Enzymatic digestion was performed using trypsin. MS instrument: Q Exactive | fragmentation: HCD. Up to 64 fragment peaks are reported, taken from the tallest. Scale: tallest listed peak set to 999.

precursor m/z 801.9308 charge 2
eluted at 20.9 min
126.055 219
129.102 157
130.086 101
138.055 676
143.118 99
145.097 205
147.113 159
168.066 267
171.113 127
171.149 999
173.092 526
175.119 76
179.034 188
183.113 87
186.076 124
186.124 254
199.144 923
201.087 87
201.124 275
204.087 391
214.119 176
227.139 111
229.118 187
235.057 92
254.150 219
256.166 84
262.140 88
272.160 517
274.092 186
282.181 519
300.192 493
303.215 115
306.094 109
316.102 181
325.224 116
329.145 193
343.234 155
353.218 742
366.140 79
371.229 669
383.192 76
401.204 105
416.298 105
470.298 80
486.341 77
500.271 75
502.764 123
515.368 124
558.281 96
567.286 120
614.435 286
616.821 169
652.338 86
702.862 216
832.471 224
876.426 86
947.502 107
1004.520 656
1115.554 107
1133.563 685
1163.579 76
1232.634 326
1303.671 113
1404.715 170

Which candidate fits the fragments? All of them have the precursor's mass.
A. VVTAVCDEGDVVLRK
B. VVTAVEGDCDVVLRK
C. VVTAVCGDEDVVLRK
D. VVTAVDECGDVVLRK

B, that is, VVTAVEGDCDVVLRK. Matches (b and y ions) = 17 for A, 21 for B, 17 for C and 17 for D.

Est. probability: 0.99
Fragment annotation:
129.102 → y1-H2O
130.086 → y1-NH3
143.118 → int. AV-CO
145.097 → int. TA-CO
147.113 → y1
171.113 → int. AV
171.149 → a2
173.092 → int. TA
183.113 → int. VT-H2O
199.144 → b2
201.124 → int. VT
229.118 → int. VE
254.150 → int. VTA-H2O
272.160 → int. VTA
282.181 → b3-H2O
300.192 → b3
303.215 → y2
343.234 → a4
353.218 → b4-H2O
371.229 → b4
401.204 → int. TAVE
416.298 → y3
470.298 → b5
502.764 → y9++
515.368 → y4
558.281 → y10-H2O++
567.286 → y10++
614.435 → y5
616.821 → y11++
652.338 → y12++
702.862 → y13++
832.471 → y7
947.502 → y8
1004.520 → y9
1115.554 → y10-H2O
1133.563 → y10
1232.634 → y11
1303.671 → y12
1404.715 → y13